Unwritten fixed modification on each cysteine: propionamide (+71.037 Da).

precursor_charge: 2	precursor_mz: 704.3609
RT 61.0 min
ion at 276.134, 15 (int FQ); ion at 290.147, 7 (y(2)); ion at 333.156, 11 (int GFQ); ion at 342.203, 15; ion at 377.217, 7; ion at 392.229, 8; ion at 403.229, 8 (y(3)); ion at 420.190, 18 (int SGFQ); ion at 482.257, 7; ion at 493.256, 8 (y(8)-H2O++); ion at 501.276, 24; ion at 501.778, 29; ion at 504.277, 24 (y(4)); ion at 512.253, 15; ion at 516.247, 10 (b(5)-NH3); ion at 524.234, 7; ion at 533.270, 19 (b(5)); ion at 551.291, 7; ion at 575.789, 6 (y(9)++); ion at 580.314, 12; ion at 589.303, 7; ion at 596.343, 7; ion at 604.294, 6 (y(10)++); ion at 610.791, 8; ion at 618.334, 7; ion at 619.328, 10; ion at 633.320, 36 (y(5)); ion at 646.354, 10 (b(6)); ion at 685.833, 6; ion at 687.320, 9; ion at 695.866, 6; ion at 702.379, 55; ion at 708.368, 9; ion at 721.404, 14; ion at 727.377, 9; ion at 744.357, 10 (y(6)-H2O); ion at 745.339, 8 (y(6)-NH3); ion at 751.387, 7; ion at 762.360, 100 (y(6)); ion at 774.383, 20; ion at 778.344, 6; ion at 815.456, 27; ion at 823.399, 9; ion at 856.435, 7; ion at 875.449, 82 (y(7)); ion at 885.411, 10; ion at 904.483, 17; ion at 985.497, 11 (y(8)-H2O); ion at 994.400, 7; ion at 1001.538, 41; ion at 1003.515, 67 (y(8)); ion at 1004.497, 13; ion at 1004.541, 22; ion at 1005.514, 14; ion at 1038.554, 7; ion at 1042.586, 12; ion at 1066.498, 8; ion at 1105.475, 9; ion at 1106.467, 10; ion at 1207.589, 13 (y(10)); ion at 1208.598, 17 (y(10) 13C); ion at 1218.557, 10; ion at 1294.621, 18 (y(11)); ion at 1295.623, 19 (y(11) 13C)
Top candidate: ISGFQIEETIDR
P(correct): 0.99
Elemental formula: C61H98N16O22 | From protein: Annexin A5 (ANXA5, P08758) | Taxon: Homo sapiens | Precursor neutral mass: 1406.707 Da | Stretches of unproven order: D11-R12

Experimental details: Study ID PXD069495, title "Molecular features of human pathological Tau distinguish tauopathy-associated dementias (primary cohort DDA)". Source species: Homo sapiens. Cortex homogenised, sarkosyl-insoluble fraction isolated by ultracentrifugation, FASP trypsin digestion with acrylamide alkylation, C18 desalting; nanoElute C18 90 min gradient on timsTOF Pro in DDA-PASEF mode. Experimental condition: material: cerebral cortex; clinical group: Alzheimer disease; extract: sarkosyl-insoluble fraction. Digestion enzyme: trypsin. The instrument was timsTOF Pro.